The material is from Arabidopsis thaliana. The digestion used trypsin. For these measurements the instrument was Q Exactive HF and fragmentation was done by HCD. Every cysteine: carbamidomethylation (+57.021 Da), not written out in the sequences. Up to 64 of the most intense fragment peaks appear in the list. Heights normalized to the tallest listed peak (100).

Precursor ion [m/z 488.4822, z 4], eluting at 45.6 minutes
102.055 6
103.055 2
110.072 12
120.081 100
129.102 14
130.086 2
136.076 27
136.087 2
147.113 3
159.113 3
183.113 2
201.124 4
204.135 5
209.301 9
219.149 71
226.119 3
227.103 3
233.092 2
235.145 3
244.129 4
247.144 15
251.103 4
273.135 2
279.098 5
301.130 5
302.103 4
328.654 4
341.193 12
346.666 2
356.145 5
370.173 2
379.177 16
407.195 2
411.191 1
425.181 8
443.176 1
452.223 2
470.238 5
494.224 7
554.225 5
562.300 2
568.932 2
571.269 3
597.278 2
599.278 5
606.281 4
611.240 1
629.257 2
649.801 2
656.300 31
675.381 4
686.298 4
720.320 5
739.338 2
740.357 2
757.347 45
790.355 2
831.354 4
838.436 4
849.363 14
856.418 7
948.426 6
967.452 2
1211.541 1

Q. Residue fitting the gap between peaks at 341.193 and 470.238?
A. The gap comes to 129.045. The residue that fits is glutamate (E), residue mass 129.043.

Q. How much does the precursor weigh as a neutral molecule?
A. Result 1949.900 Da; calc: (m/z − 1.00728) × 4.

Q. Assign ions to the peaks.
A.
147.113,y1
204.135,y2
341.193,y3
470.238,y4
599.278,y5
656.300,y6
328.654,y6²⁺
757.347,y7
379.177,y7²⁺
856.418,y8
606.281,y11²⁺
649.801,y12²⁺
568.932,y15³⁺
247.144,b2
740.357,b6
129.102,y1-H2O
130.086,y1-NH3
452.223,y4-H2O
739.338,y7-H2O
370.173,y7-H2O²⁺
967.452,y9-H2O
597.278,y11-H2O²⁺
219.149,a2
183.113,int. VT-H2O
201.124,int. VT
227.103,int. PE
244.129,int. DK
251.103,int. YD-CO
279.098,int. YD
356.145,int. PEE
407.195,int. YDK
443.176,int. SPEE
494.224,int. YDKS
102.055,immonium E
110.072,immonium H
120.081,immonium F
136.076,immonium Y

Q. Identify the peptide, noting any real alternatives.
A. FVYDKSPEEVTGEEHGK 0.99

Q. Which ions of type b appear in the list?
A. b2 and b6.

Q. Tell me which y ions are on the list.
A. y1, y2, y3, y4, y5, y6, y7, y8, y11, y12 and y15.

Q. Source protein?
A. PYK10-binding protein 1 (PBP1, O04314), residues 191 to 207 (not unique: other genes encoding it, 5).